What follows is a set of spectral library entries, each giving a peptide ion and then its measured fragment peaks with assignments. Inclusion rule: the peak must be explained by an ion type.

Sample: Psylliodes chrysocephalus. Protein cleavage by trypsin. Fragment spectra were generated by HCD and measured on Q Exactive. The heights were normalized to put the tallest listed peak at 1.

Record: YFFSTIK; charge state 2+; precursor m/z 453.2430
86.097,1.00 (L/I immonium)
136.076,0.87 (Y immonium)
283.144,0.44 (a2)
120.081,0.34 (F immonium)
595.345,0.25 (y5)
147.113,0.13 (y1)
742.412,0.10 (y6)
129.102,0.09 (y1-H2O)
448.277,0.09 (y4)
318.144,0.08 (int(FST-H2O))
130.086,0.06 (y1-NH3)
311.139,0.05 (b2)
84.081,0.05 (K-NH3 immonium)
260.197,0.04 (y2)
361.244,0.04 (y3)
336.155,0.02 (int(FST))
577.330,0.01 (y5-H2O)
295.145,0.01 (int(FF))
Confidence in the match: near certain, 99%